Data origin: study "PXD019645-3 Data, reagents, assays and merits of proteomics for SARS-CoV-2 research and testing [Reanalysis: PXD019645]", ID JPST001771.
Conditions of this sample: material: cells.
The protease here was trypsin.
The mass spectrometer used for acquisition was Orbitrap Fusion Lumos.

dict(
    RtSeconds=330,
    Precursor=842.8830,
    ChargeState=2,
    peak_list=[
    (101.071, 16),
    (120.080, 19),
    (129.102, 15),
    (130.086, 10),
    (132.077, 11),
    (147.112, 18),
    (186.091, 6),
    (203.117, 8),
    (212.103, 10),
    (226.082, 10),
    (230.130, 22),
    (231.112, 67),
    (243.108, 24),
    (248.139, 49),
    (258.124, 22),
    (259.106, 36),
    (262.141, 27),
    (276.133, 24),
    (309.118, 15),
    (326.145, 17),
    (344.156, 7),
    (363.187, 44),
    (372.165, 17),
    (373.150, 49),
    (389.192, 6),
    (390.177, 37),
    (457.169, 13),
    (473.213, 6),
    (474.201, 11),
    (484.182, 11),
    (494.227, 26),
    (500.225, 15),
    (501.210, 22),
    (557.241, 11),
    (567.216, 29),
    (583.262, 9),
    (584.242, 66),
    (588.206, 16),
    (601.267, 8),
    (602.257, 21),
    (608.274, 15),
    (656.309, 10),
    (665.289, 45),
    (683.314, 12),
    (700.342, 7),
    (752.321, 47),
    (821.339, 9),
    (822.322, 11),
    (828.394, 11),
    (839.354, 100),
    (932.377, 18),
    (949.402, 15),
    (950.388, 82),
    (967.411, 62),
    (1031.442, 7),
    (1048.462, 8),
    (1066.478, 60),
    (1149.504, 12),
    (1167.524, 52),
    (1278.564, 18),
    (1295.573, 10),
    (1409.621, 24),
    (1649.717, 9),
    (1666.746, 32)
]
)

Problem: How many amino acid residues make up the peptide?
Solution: A total of 15 residues.

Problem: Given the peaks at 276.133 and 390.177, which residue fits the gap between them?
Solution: Gap of 114.044 observed, consistent with residue mass 114.043 for asparagine (N).

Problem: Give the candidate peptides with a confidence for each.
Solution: {"QFNQTVQSSGNMTDK": 0.99}

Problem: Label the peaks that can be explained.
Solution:
ion	m/z
a1	101.071
imm. F	120.080
y1-H2O	129.102
y1-NH3	130.086
y1	147.112
internal NQ	243.108
a2	248.139
b2-H2O	258.124
b2-NH3	259.106
y2	262.141
b2	276.133
internal NQT-H2O	326.145
internal NQT	344.156
y3	363.187
b3-H2O	372.165
b3-NH3	373.150
b3	390.177
y4	494.227
b4-H2O	500.225
b4-NH3	501.210
b5-H2O	601.267
b5-NH3	602.257
y5	608.274
y6	665.289
b6-H2O	700.342
y7	752.321
y8-H2O	821.339
y8-NH3	822.322
b7-H2O	828.394
y8	839.354
y9-H2O	949.402
y9-NH3	950.388
y9	967.411
y10-H2O	1048.462
y10	1066.478
y11	1167.524
y12-NH3	1278.564
y12	1295.573
y13	1409.621

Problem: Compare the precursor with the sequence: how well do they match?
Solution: The theoretical m/z is 842.8834, which gives an error of -0.5 ppm.

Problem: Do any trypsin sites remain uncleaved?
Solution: The peptide contains none.

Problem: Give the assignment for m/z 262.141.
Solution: It is y2 at m/z 262.141: the last 2 residues (DK), charge 1+.

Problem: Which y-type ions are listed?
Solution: y1, y2, y3, y4, y5, y6, y7, y8, y9, y10, y11, y12 and y13.